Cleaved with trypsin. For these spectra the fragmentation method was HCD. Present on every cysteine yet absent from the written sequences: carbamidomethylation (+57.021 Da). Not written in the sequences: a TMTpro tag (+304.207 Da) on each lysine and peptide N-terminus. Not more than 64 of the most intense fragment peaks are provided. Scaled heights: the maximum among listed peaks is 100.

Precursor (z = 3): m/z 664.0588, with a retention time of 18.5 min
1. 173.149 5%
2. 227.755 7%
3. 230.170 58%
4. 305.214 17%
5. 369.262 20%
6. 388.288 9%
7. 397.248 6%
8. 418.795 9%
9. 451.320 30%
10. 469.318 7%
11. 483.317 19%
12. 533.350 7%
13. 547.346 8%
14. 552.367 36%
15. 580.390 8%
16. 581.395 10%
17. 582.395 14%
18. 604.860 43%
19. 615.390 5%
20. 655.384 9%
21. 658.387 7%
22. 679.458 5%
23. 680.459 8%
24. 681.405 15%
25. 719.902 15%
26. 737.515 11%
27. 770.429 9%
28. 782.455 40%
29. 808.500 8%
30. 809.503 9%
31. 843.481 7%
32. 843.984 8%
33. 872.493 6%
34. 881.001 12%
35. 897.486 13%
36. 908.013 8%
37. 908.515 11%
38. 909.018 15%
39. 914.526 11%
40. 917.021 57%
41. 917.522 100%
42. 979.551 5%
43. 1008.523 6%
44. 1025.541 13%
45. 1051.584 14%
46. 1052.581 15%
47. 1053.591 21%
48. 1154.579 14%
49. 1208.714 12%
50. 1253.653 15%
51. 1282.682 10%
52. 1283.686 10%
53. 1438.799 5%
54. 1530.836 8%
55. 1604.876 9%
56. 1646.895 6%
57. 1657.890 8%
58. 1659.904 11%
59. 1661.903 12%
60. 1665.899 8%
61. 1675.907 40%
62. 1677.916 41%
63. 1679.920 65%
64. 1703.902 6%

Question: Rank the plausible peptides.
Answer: KVEQDTETK [confident, 99%]

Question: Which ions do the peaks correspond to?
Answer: 451.320 = y1, 552.367 = y2, 681.405 = y3, 782.455 = y4, 897.486 = y5, 1025.541 = y6, 1154.579 = y7, 1253.653 = y8, 737.515 = b1, 369.262 = b1^2, 418.795 = b2^2, 483.317 = b3^2, 547.346 = b4^2, 1208.714 = b5, 604.860 = b5^2, 655.384 = b6^2, 1438.799 = b7, 719.902 = b7^2, 770.429 = b8^2, 1008.523 = y6-NH3, 658.387 = parent-NH3^3, 305.214 = whole tag

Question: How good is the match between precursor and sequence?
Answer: Calculated m/z: 664.0594; error: -0.9 ppm.

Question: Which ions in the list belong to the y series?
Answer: y1, y2, y3, y4, y5, y6, y7 and y8.

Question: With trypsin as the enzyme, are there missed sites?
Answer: 1 altogether: after K1.

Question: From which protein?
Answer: Insulin-like growth factor 2 mRNA-binding protein 1 (IGF2BP1, Q9NZI8), residues 301 to 309.